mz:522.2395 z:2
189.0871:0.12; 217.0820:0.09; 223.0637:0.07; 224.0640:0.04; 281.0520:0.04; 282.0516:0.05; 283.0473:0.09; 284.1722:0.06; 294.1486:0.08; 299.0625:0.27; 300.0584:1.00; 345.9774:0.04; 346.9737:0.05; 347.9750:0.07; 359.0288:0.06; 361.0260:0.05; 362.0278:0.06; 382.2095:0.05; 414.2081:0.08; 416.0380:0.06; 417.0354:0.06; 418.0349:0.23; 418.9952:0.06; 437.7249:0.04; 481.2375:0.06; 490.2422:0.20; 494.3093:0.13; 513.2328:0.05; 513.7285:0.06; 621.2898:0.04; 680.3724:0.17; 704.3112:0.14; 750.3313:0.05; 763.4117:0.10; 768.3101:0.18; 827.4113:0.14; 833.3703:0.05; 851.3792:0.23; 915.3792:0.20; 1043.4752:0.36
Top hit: KFTEDEM(+15.99)K - 0.90
PTMs: oxidation on M7 | Formula: C44H70N10O17S | Calculated mass: 1042.4641 Da | Precursor mass error: +0.3 ppm | Backbone bonds with an ion: 4 of 7 | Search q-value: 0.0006
Ion assignments: 294.15: y2 | 490.24: prec-CH4SO++ | 513.23: prec-H2O++ | 513.73: prec-NH3++ | 621.29: b5 | 704.31: y6-CH4SO | 750.33: b6 | 768.31: y6 | 833.37: b7-CH4SO | 851.38: y7-CH4SO | 915.38: y7 | 1043.48: prec

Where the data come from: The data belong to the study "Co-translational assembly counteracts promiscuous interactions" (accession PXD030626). The sample material stems from Saccharomyces cerevisiae. The sample: material: affinity pull-down eluate. The sample was digested using trypsin. Source instrument: Orbitrap Fusion Lumos. Multiply charged fragments may be listed at their singly charged m/z, since the data were charge-deconvoluted.